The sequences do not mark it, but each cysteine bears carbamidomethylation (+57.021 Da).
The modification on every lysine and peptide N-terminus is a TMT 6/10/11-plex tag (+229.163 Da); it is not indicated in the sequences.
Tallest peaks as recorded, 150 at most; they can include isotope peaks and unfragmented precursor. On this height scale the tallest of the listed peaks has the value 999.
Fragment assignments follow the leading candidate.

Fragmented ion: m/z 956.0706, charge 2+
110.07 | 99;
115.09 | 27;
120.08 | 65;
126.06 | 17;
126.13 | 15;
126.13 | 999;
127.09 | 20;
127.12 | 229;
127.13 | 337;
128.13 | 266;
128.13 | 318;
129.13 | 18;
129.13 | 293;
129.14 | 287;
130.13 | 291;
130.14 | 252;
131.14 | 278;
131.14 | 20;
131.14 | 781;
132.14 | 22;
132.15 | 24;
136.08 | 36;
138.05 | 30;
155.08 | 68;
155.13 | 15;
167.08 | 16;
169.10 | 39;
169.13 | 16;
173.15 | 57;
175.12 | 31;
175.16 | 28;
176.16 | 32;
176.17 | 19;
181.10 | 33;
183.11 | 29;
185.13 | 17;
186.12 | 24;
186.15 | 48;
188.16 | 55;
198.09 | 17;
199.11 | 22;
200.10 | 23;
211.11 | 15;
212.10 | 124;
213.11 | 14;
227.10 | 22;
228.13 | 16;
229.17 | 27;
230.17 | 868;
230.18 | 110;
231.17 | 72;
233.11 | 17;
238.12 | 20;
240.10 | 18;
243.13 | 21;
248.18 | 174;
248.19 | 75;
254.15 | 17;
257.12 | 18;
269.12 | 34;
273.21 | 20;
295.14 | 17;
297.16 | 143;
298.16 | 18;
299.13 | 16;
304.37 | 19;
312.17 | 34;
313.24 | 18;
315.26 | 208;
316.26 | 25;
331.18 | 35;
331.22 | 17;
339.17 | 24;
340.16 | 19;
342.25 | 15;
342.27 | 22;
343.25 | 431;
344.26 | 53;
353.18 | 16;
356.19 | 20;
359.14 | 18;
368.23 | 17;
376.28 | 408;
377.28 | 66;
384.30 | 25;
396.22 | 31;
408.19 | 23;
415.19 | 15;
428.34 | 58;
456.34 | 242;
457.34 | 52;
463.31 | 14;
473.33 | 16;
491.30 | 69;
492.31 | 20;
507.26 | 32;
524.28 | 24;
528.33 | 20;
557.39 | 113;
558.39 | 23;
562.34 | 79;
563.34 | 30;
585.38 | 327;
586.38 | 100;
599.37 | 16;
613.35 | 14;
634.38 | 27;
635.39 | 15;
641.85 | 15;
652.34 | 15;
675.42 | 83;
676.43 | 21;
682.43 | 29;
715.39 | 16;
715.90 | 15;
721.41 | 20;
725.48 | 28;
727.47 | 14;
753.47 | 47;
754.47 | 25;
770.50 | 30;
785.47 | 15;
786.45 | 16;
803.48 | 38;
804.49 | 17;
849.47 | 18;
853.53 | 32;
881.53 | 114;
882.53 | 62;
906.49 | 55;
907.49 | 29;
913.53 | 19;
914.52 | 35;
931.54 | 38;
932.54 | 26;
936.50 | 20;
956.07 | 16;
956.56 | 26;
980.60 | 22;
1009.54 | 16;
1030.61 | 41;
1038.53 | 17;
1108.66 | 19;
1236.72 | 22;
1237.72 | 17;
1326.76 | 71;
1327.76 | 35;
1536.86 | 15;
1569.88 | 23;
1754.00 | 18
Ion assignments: y1 = 376.28 | y2 = 491.30 | y3 = 562.34 | y4 = 675.42 | y5 = 803.48 | y6 = 931.54 | y7 = 1030.61 | y10 = 1326.76 | b1 = 343.25 | b2 = 456.34 | b3 = 585.38 | b4 = 682.43 | b5 = 753.47 | b6 = 881.53 | b7 = 980.60 | b8 = 1108.66 | b9 = 1236.72 | y5-H2O = 785.47 | y5-NH3 = 786.45 | y6-H2O = 913.53 | y6-NH3 = 914.52 | a1 = 315.26 | a2 = 428.34 | a3 = 557.39 | a5 = 725.48 | a6 = 853.53 | precursor 2+ = 956.07 | int. PA = 169.10 | int. LA = 185.13 | int. EP-CO = 199.11 | int. AQ = 200.10 | int. EP = 227.10 | int. QV = 228.13 | int. LE = 243.13 | int. QQ = 257.12 | int. PAQ = 297.16 | int. QVQ = 356.19 | int. PAQV = 396.22 | int. PAQVQ = 524.28 | int. PAQVQQ = 652.34 | intact tag = 230.17 | reporter = 126.13 | reporter = 126.13 | reporter = 127.12 | reporter = 127.13 | reporter = 128.13 | reporter = 128.13 | reporter = 129.13 | reporter = 129.13 | reporter = 129.14 | reporter = 130.13 | reporter = 130.14 | reporter = 131.14 | reporter = 131.14 | reporter = 131.14 | reporter M+1 = 132.14 | reporter M+1 = 132.15 | intact tag M+1 = 231.17 | int. PAQ M+1 = 298.16 | a1 M+1 = 316.26 | b1 M+1 = 344.26 | y1 M+1 = 377.28 | b2 M+1 = 457.34 | y2 M+1 = 492.31 | a3 M+1 = 558.39 | y3 M+1 = 563.34 | b3 M+1 = 586.38 | y4 M+1 = 676.43 | b5 M+1 = 754.47 | y5 M+1 = 804.49 | b6 M+1 = 882.53 | y6 M+1 = 932.54 | b9 M+1 = 1237.72 | y10 M+1 = 1327.76
Likeliest peptide: LLEPAQVQQLADK
Probability correct: 99%
Elemental formula: C80[13C]8H149N19[15N]2O25; Intensity explained: 80%; Source protein: Xyloside xylosyltransferase 1 (XXYLT1, Q8NBI6); Position in protein: 309-321; Protein's organism: Homo sapiens; Order not fixed by the main ion series: none

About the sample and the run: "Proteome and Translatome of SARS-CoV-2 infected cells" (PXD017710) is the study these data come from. Sample from Homo sapiens. Recorded for this sample: run type: fraction series; material: cells; fraction: 5. Protein digestion was performed with trypsin. Instrument used: Q Exactive HF. Fragmentation used: HCD.